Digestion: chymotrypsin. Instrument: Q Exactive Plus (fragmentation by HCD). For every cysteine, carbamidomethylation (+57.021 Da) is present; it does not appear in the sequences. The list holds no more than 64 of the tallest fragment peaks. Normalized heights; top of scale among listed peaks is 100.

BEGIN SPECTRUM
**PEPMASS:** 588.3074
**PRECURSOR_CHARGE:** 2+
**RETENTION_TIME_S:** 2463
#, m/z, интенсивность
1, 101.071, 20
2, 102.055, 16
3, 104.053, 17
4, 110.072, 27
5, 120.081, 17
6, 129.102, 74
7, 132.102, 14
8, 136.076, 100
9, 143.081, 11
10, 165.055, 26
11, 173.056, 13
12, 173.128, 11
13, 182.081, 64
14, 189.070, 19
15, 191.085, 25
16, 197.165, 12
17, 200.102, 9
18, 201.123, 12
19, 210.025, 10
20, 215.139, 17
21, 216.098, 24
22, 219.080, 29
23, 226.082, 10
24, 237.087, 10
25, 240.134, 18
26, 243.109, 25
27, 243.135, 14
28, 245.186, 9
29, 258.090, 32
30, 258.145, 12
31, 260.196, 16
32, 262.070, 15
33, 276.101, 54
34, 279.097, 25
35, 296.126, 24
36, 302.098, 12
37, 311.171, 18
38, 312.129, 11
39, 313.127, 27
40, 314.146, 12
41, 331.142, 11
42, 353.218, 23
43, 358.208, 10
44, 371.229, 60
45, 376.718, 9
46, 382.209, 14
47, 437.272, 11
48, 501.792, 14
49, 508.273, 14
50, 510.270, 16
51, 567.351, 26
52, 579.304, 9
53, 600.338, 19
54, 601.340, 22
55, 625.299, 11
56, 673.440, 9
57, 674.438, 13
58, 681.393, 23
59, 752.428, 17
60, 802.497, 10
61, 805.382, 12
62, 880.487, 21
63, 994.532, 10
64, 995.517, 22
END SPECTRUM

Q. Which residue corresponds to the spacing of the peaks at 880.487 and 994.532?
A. The gap comes to 114.045. The residue that fits is asparagine (N), residue mass 114.043.

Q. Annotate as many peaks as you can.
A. 182.08 is y1 +Y | 296.13 is y2 +N | 805.38 is y7 | 258.15 is b2 +KE | 371.23 is b3 +L | 567.35 is b5 +PV | 681.39 is b6 +N | 752.43 is b7 +A | 376.72 is b7^2 | 880.49 is b8 +Q | 994.53 is b9 +N | 279.10 is y2-17 | 240.13 is b2-18 | 353.22 is b3-18 | 579.30 is p-18^2 | 311.17 is PVN internal | 314.15 is NAQ internal | 382.21 is PVNA internal | 510.27 is PVNAQ internal | 101.07 is Imm-Q | 102.06 is Imm-E | 136.08 is Imm-Y

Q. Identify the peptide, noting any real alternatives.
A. {"KELPVNAQNY": 0.99}

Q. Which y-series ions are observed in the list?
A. y1, y2 and y7.